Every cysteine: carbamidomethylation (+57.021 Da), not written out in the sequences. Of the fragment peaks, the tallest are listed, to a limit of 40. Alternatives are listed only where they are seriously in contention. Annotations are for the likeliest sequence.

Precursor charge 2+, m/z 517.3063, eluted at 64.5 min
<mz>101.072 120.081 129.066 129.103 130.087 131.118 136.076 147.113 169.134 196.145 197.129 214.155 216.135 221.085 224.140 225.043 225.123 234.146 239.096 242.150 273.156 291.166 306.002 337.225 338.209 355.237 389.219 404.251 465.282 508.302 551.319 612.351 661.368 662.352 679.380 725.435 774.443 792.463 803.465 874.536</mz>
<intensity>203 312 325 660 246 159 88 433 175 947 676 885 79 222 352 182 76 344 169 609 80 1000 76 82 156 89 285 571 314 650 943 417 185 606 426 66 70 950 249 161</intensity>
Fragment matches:
y(1) +K: 147.113
y(2) +S: 234.146
y(3) +G: 291.166
y(4) +I: 404.251
y(5) +F: 551.319
y(6) +Q: 679.380
y(7) +L: 792.463
b(2) +QI: 242.150
b(3) +L: 355.237
y(1)-H2O: 129.103
y(1)-NH3: 130.087
y(2)-H2O: 216.135
y(3)-H2O: 273.156
y(6)-H2O: 661.368
y(6)-NH3: 662.352
b(2)-H2O: 224.140
b(2)-NH3: 225.123
b(3)-H2O: 337.225
b(3)-NH3: 338.209
b(4)-H2O: 465.282
b(5)-H2O: 612.351
b(6)-H2O: 725.435
a(1): 101.072
a(2): 214.155
precursor-H2O++: 508.302
internal LQF: 389.219
imm F: 120.081
Ranking:
- QILQFIGSK [99%]
Modifications: none
Elemental formula: C48H80N12O13
Monoisotopic mass: 1032.5968 Da
Mass error: +1.2 ppm
Explained intensity: 76%
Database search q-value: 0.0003
Source protein: histidine kinase (CD630_26370, Q182X0)
Species: Clostridioides difficile
Precursor neutral mass: 1032.598 Da

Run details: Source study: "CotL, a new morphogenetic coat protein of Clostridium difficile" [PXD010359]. Species of origin: Clostridioides difficile 630. Sample conditions: strain: 630; material: spores; extract: total spore proteins, urea 8 M. Protease used: trypsin. Precursors were fragmented using HCD; instrument: Q Exactive HF.